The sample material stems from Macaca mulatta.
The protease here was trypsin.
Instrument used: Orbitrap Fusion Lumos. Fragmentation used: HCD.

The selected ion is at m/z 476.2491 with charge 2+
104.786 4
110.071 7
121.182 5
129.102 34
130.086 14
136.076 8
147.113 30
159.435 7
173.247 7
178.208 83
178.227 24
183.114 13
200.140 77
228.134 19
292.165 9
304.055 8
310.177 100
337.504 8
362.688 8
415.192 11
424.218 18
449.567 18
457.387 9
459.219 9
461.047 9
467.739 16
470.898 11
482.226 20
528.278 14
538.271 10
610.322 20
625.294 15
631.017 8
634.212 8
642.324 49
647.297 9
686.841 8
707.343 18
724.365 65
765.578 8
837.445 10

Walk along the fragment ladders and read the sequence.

With a charge of 2+, the precursor at m/z 476.2491 amounts to 950.484 Da as a neutral molecule.

Here is the y series, read from the C-terminus and starting from water plus a proton (19.018):
y1 147.113: +128.095 = K
y2 310.177: +163.064 = Y
y4 482.226: +172.049 = a gap (could be D + G, in either order)
y5 610.322: +128.096 = K
y6 724.365: +114.043 = N
y7 837.445: +113.080 = L/I
MH+ exceeds the last y ion by 114.05, corresponding to N

Reading the b ions from the N-terminus, with a proton (1.007) as the start:
b2 228.134: +227.127 = a gap (could be A + R, or L/I + N, or Q + V, in either order)
b(n) 642.324: +414.190 = an unresolved gap
From the last b ion to the whole peptide (MH+ - H2O): 291.16 = a gap (could be K + Y, in either order)

Reading, N- to C-terminus: NLNK<gap 172.049>YK (unresolved stretches are given as masses). L stands for leucine or isoleucine, which have the same mass.

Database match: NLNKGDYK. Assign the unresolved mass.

172.049 Da is GD, whose residues add up to 172.048.
Its calculated mass is 950.482 Da, and the precursor gives 950.484.

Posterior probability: 0.99
Peak assignments: 310.18 y2 | 200.14 a2 | 724.37 y6 | 642.32 b6 | 129.10 y1-H2O | 147.11 y1 | 482.23 y4 | 610.32 y5 | 228.13 b2 | 707.34 y6-NH3 | 467.74 precursor-NH3++ | 625.29 b6-NH3 | 130.09 y1-NH3 | 415.19 int. NKGD | 837.45 y7 | 292.17 y2-H2O | 136.08 immonium Y | 362.69 y6++